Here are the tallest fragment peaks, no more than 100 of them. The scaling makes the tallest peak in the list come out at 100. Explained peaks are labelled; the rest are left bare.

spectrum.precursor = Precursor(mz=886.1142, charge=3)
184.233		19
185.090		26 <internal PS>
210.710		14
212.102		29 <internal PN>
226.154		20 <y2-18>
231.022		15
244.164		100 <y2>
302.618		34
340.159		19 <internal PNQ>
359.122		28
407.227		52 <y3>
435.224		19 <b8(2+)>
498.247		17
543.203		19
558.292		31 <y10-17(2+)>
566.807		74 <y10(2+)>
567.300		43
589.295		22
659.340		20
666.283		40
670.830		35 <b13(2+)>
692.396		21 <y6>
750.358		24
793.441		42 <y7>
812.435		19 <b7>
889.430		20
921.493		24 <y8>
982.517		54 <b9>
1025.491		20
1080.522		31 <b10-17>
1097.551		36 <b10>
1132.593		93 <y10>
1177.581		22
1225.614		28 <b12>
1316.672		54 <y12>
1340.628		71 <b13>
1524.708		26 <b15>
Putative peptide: YPSLTIHGIN[Deamidated]GADPSPNQTTAIYPK - 0.98
Mods: deamidation on N10
Calculated monoisotopic mass: 2655.3180 Da
Mass error: +1.0 ppm
Bond coverage: 12 of 24
Source protein: Peptidase M20 dimerisation domain-containing protein (ASPBRDRAFT_164186, A0A1L9U3D3)
Measured neutral mass: 2655.321 Da

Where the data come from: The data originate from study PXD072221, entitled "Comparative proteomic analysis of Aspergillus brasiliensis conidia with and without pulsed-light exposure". This one is from Aspergillus brasiliensis CBS 101740. Sample details: strain: CBS 101740; material: conidia; treatment: pulsed light; dose: 1.24 J/cm2. Digest: trypsin. What were the spectra measured on? Q Exactive HF.